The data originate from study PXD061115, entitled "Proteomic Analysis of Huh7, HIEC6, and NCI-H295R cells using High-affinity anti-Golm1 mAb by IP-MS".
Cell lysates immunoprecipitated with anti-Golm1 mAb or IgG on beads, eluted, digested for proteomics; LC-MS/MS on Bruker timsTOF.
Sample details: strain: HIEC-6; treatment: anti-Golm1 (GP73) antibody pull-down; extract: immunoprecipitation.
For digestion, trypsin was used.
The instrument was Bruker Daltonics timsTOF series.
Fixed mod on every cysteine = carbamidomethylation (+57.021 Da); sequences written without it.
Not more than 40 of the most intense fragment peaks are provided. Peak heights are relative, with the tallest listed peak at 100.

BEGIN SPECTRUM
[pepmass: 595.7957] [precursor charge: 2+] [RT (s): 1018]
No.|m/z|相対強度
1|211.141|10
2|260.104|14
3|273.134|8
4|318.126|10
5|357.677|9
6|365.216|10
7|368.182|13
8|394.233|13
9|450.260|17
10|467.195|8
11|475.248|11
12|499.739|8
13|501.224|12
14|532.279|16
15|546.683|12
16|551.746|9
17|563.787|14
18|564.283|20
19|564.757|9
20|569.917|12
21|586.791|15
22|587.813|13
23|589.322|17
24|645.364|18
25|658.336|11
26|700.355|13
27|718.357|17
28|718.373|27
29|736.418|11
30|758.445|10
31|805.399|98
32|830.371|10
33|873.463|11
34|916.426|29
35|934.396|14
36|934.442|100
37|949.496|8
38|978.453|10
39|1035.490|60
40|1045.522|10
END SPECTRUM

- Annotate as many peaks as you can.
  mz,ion
589.322,y5
718.373,y6 +E
805.399,y7 +S
934.442,y8 +E
1035.490,y9 +T
830.371,b7
700.355,y6-H2O
916.426,y8-H2O
368.182,b3-H2O
586.791,p-H2O++
318.126,int. TES

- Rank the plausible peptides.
  (ac)-ITESEEVVSR (good)

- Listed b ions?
  b7.

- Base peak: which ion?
  Peak at m/z 934.442, assigned y8: the last 8 residues (ESEEVVSR), charge 1+.